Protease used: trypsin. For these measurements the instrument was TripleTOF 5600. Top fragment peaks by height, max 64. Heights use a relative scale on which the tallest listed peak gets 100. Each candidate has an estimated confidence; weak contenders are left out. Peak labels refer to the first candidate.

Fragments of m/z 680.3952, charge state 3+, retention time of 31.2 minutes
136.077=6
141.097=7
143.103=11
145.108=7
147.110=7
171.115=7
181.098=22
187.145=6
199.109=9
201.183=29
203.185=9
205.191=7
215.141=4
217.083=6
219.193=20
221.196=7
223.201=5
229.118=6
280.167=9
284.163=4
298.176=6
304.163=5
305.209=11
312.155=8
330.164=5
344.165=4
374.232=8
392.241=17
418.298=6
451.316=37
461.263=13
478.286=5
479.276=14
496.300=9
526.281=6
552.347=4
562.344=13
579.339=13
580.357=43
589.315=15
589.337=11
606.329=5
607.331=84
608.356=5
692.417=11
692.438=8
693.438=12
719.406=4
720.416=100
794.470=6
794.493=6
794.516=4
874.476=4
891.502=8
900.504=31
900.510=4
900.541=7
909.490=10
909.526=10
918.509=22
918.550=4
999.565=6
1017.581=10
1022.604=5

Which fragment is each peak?
- 451.32: y1
- 580.36: y2
- 693.44: y3
- 794.49: y4
- 909.53: y5
- 1022.60: y6
- 478.29: y10^3
- 392.24: b1
- 479.28: b2
- 607.33: b3
- 720.42: b4
- 918.51: b6
- 1017.58: b7
- 562.34: y2-H2O
- 891.50: y5-H2O
- 461.26: b2-H2O
- 589.32: b3-H2O
- 900.51: b6-H2O
- 999.57: b7-H2O
- 579.34: a3
- 692.42: a4
- 181.10: int PT-H2O
- 199.11: int PT
- 229.12: int LD
- 298.18: int PTV
- 312.16: int LDT-H2O
- 330.16: int LDT
- 526.28: int PTVLD
- 305.21: intact tag

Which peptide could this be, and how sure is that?
[+304.2054]-SSQLPTVLDTLEK[+304.2054]
Probability: 99%
Alternative assignments: none